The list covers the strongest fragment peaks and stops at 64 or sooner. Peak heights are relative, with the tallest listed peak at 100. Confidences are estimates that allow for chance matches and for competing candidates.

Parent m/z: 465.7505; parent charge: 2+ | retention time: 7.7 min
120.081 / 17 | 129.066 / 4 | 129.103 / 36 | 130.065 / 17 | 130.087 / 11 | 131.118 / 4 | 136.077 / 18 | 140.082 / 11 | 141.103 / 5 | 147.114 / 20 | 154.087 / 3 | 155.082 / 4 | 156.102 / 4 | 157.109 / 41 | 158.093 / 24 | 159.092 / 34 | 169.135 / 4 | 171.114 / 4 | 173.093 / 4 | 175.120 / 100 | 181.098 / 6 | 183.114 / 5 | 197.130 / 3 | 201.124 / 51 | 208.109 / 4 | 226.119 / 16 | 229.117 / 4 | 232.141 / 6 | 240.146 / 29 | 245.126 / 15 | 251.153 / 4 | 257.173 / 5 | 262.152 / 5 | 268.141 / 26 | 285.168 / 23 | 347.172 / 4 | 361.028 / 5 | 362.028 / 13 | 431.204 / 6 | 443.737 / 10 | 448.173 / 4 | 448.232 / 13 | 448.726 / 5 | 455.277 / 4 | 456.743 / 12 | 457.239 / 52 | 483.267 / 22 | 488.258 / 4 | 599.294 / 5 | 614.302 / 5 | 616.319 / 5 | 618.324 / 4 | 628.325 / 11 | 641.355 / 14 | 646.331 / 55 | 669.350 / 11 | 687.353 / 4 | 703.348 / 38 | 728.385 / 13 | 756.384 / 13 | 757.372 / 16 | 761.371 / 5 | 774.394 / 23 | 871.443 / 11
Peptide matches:
* RQPTWSR 99%
Chemical formula: C40H63N15O11
Precursor mass error: +3.5 ppm
Protein match: Tyrosine-protein phosphatase non-receptor type 14 (PTPN14, Q15678)
Location: 320-326
Species: Homo sapiens
Measured neutral mass: 929.486 Da
Order not shown by the fragments: P3-T4
Labelled peaks: 157.109 -> y1-H2O; 158.093 -> y1-NH3; 159.092 -> W immonium; 175.120 -> y1; 226.119 -> internal QP; 245.126 -> y2-NH3; 257.173 -> a2; 262.152 -> y2; 268.141 -> b2-NH3; 285.168 -> b2; 431.204 -> y3-NH3; 448.232 -> y3; 455.277 -> a4; 456.743 -> prec-H2O 2+; 457.239 -> prec-NH3 2+; 483.267 -> b4; 628.325 -> y5-H2O; 641.355 -> a5; 646.331 -> y5; 669.350 -> b5; 728.385 -> a6; 756.384 -> b6; 757.372 -> y6-NH3; 774.394 -> y6

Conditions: The sample was prepared from Homo sapiens. Experimental condition: strain: HEK293T; material: cells; genotype: Flag-YAP with HA-TAK1 kinase-dead overexpression; extract: anti-Flag immunoprecipitate (YAP). Enzyme used for proteolysis: trypsin. Spectra were acquired by HCD fragmentation; the instrument was LTQ Orbitrap Elite.